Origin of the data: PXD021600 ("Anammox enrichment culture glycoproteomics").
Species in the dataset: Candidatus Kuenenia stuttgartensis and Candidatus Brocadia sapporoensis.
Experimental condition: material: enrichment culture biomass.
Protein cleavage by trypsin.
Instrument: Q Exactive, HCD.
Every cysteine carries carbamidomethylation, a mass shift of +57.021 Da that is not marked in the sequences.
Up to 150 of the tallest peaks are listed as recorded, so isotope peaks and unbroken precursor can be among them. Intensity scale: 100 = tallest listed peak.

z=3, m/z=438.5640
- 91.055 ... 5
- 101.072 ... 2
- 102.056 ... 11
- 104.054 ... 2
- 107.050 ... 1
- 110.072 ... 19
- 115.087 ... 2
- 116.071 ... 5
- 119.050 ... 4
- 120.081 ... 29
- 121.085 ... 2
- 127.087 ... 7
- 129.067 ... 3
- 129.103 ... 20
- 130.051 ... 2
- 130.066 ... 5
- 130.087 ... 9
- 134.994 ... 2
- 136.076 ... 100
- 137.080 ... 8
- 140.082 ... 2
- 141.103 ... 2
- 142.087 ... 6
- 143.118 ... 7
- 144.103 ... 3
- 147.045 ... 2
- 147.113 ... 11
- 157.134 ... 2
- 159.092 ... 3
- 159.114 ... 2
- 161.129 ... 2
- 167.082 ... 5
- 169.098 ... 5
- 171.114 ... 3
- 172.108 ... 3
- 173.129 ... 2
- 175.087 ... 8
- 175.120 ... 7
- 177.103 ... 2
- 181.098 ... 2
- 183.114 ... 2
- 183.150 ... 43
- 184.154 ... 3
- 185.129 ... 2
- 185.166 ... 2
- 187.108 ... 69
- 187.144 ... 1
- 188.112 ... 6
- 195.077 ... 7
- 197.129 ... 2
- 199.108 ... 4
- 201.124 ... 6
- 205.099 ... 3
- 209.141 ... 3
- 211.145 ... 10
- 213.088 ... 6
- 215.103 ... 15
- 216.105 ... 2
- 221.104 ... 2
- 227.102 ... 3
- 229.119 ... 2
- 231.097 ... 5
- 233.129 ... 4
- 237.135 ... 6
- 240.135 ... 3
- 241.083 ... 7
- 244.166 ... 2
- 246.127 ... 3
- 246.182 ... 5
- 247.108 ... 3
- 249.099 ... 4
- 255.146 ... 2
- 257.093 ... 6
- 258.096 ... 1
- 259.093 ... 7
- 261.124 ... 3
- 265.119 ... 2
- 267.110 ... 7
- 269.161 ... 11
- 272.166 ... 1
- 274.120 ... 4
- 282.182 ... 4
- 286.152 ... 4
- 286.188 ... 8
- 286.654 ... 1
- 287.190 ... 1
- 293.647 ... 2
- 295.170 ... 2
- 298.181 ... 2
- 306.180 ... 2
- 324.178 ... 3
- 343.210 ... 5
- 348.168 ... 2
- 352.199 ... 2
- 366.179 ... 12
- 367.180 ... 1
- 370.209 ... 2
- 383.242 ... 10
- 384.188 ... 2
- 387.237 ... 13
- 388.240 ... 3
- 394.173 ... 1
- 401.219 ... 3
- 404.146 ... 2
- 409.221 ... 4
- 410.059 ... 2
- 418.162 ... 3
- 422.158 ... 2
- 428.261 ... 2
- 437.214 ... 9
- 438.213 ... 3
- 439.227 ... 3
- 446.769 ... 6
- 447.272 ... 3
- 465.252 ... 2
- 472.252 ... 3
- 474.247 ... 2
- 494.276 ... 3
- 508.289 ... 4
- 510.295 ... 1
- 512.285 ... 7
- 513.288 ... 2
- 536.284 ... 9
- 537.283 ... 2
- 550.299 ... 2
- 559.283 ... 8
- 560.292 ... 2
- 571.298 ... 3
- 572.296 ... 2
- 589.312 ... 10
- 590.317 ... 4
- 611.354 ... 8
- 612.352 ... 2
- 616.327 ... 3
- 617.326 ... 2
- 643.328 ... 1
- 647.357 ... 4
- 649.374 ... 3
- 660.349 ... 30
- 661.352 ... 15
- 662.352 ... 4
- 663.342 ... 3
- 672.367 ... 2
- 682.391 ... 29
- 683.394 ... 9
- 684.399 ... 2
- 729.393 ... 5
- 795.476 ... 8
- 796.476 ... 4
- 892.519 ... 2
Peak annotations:
ion	m/z
y1 +K	147.113
y2 +V	246.182
y3 +H	383.242
y4 +E	512.285
y5 +V	611.354
y5(2+)	306.180
y6 +A	682.391
y7 +I	795.476
y8(2+) +P	446.769
y8(3+)	298.181
b2 +EE	259.093
b3 +Y	422.158
y1-18	129.103
y1-17	130.087
y4-18	494.276
b2-18	241.083
b3-18	404.146
a1	102.056
a2	231.097
int(PIA)	282.182
int(VEH-18)	348.168
int(VEH)	366.179
int(AVEH)	437.214
int(PIAVE)	510.295
int(PIAVEH)	647.357
imm(H)	110.072
imm(Y)	136.076
imm(Y) M+1	137.080
int(VEH) M+1	367.180
y8(2+) M+1	447.272
y4 M+1	513.288
y5 M+1	612.352
y6 M+1	683.394
y6 M+2	684.399
y7 M+1	796.476
Candidate peptides:
1) EEYPIAVEHVK 0.99
Modified residues: none; Calculated monoisotopic mass: 1312.6663 Da; Share of listed intensity explained: 37%; Bond coverage: 9 of 10; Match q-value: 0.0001